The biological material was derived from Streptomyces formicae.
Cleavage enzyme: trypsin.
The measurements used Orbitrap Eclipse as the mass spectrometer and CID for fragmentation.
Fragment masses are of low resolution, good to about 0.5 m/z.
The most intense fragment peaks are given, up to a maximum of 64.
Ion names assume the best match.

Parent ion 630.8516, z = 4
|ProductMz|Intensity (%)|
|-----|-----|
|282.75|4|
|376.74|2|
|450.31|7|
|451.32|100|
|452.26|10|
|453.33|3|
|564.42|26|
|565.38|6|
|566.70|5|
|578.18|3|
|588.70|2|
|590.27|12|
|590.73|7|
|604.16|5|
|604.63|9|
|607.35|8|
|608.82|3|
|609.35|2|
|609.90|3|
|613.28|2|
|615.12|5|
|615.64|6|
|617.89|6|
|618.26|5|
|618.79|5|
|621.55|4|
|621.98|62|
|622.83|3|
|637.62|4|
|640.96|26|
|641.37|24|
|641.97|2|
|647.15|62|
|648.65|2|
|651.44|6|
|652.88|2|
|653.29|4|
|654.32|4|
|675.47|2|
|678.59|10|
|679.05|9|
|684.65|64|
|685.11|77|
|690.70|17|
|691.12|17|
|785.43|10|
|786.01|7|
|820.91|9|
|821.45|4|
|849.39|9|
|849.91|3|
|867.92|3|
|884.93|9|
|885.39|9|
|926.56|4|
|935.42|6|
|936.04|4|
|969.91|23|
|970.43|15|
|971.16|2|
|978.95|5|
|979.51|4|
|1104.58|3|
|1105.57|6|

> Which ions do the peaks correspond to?
451.32: y1; 452.26: y1 M+1; 564.42: y2; 565.38: y2 M+1; 617.89: b9++; 647.15: y16-H2O+++; 651.44: y3; 785.43: b12++; 820.91: b13++; 884.93: b15++; 969.91: b17-H2O++ or y16-H2O++

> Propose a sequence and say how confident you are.
[+304.2071]-SDGEIVTNNHVVAGATSIK[+304.2071]
Confidence in the match: 99%
Lower-ranked matches: n/a

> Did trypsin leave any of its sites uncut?
No site was missed.

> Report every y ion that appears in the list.
y1, y2 and y3.